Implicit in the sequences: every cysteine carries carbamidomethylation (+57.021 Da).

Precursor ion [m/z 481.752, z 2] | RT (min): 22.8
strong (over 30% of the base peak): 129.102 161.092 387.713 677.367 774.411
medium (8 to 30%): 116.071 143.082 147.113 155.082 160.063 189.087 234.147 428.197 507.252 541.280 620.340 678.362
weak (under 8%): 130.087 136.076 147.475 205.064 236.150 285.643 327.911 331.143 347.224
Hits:
#1 TSPGLCLSK (firm, 99%)
Modifications: only the fixed ones; Elemental formula: C40H71N11O14S; Matched intensity: 80%; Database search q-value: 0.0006
Fragment matches: 387.713 = y7++ | 161.092 = a2 | 774.411 = y7 | 677.367 = y6 | 129.102 = y1-H2O | 189.087 = b2 | 428.197 = int(PGLC) | 147.113 = y1 | 155.082 = int(PG) | 234.147 = y2 | 541.280 = int(PGLCL) | 507.252 = y4 | 620.340 = y5 | 347.224 = y3 | 130.087 = y1-NH3 | 331.143 = int(GLC)

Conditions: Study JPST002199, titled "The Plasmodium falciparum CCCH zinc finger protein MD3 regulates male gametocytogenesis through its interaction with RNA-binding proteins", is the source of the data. The sample: organism: Plasmodium falciparum. The digestion used trypsin. Ion dissociation was performed by HCD.